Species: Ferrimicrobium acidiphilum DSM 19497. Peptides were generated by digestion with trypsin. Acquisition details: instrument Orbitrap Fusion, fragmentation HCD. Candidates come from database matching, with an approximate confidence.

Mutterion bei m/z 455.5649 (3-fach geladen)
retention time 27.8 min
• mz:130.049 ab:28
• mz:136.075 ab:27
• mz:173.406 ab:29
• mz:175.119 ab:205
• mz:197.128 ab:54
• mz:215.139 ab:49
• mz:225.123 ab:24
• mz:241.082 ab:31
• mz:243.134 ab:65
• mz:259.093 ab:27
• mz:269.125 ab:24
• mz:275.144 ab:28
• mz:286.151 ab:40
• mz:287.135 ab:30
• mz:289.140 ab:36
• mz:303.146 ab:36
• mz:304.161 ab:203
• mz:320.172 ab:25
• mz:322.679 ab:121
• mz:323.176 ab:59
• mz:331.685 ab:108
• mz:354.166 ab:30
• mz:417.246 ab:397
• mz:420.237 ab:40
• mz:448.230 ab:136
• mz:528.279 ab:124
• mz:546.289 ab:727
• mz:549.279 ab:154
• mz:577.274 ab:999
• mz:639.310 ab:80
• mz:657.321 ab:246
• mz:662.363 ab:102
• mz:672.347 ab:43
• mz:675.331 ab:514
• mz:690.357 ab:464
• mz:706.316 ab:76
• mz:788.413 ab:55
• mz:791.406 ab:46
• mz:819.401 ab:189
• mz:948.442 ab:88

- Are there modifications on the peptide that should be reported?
  Negative.

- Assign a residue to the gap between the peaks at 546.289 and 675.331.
  Gap: 129.042 | Match: glutamate (E) | Residue mass: 129.043

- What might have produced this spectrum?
  YRGAELEELER
Assignment confidence: very high, 99%

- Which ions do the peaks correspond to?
  175.119 -> y1, 304.161 -> y2, 417.246 -> y3, 546.289 -> y4, 675.331 -> y5, 788.413 -> y6, 320.172 -> b2, 448.230 -> b4, 577.274 -> b5, 289.140 -> b5²⁺, 690.357 -> b6, 819.401 -> b7, 948.442 -> b8, 286.151 -> y2-H2O, 287.135 -> y2-NH3, 528.279 -> y4-H2O, 657.321 -> y5-H2O, 303.146 -> b2-NH3, 672.347 -> b6-H2O, 420.237 -> a4, 549.279 -> a5, 662.363 -> a6, 791.406 -> a7, 215.139 -> int(EL-CO), 225.123 -> int(EL-H2O), 241.082 -> int(EE-H2O), 243.134 -> int(EL), 259.093 -> int(EE), 136.075 -> immonium Y

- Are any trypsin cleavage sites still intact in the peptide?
  Yes: after R2 (1 in all).

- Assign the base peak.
  The peak at m/z 577.274 is assigned to b5, which represents the first 5 residues (YRGAE), charge 1+.

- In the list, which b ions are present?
  b2, b4, b5, b6, b7 and b8.